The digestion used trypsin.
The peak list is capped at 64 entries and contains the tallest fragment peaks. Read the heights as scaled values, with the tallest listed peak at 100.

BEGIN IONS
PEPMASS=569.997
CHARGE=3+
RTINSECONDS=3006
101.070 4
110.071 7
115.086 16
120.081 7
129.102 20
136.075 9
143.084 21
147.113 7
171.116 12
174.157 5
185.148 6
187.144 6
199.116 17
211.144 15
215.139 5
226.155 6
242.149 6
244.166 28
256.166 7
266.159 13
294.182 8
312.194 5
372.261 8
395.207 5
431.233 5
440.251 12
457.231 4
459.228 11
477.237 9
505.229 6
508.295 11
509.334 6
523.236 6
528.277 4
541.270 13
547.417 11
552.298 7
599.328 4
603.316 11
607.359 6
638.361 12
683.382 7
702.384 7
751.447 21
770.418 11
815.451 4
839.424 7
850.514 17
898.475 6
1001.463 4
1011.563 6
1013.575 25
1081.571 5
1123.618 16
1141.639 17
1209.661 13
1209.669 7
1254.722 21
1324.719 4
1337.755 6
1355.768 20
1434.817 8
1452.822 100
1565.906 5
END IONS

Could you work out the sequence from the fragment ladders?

For the precursor at m/z 569.997 in charge state 3+, the neutral mass is 1706.969 Da.

The y series goes from the C-terminus, and its starting value is water plus a proton (19.018):
y1 147.113: +128.095 = K
y2 244.166: +97.053 = P
y3 372.261: +128.095 = K
y5 638.361: +266.100 = perhaps E + H (order unknown)
y6 751.447: +113.086 = L/I
y7 850.514: +99.067 = V
y8 1013.575: +163.061 = Y
y9 1141.639: +128.064 = Q
y10 1254.722: +113.083 = L/I
y11 1355.768: +101.046 = T
y12 1452.822: +97.054 = P
y13 1565.906: +113.084 = L/I
From the final y ion to the whole peptide (MH+): 142.07 = a gap consistent with A + A

The b-ion series, read from the N-terminus, with a start of 1.007 (one proton):
b2 143.084: +142.077 = a gap consistent with A + A
b3 256.166: +113.082 = L/I

Putting the steps together: [142.077]LPTLQYVL[266.100]KPK. This is not a full sequence. Each L may be isoleucine.

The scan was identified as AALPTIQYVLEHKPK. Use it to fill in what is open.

AA weighs 142.074, for the gap of 142.077.
EH weighs 266.102, for the gap of 266.100.
The whole peptide comes to 1706.972 Da, against 1706.969 measured.

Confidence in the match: 0.99
Interpreted peaks: 147.113 (y1), 244.166 (y2), 372.261 (y3), 638.361 (y5), 751.447 (y6), 850.514 (y7), 1013.575 (y8), 1141.639 (y9), 1254.722 (y10), 1355.768 (y11), 1452.822 (y12), 1565.906 (y13), 143.084 (b2), 256.166 (b3), 129.102 (y1-H2O), 226.155 (y2-H2O), 1123.618 (y9-H2O), 1337.755 (y11-H2O), 1434.817 (y12-H2O), 115.086 (a2), 187.144 (internal TI-CO), 211.144 (internal LP), 215.139 (internal TI), 242.149 (internal IQ), 266.159 (internal HK), 294.182 (internal LPT-H2O), 312.194 (internal LPT), 395.207 (internal EHK), 440.251 (internal PTIQ), 603.316 (internal PTIQY), 702.384 (internal PTIQYV), 101.070 (imm. Q), 110.071 (imm. H), 136.075 (imm. Y)